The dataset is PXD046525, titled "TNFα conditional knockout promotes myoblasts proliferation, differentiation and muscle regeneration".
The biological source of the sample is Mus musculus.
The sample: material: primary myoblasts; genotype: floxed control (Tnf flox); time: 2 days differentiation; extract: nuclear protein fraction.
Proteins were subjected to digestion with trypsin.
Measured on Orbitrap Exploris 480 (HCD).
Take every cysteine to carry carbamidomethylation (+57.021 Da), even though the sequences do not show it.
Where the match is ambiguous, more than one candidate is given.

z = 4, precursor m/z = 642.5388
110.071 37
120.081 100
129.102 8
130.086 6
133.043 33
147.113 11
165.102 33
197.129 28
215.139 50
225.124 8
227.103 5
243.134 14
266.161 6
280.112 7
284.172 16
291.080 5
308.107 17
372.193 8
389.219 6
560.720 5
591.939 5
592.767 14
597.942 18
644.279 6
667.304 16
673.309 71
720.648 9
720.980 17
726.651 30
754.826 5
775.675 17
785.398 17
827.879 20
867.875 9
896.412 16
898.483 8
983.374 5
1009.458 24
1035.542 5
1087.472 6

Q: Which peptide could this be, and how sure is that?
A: ELFCPEHGECICHICLVEHK, 99%

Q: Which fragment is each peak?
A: imm(H) = 110.071 | imm(F) = 120.081 | y1-18 = 129.102 | y1-17 = 130.086 | imm(C(cam)) = 133.043 | y1 = 147.113 | a2 = 215.139 | b2-18 = 225.124 | int PE = 227.103 | b2 = 243.134 | y2-18 = 266.161 | int FC-28 = 280.112 | y2 = 284.172 | int FC = 308.107 | b3-18 = 372.193 | y14(3+) = 597.942 | y16(3+) = 673.309 | y17(3+) = 726.651 | y18(3+) = 775.675 | y6 = 785.398 | y13(2+) = 827.879 | y14(2+) = 896.412 | y7 = 898.483 | y16(2+) = 1009.458 | y8 = 1035.542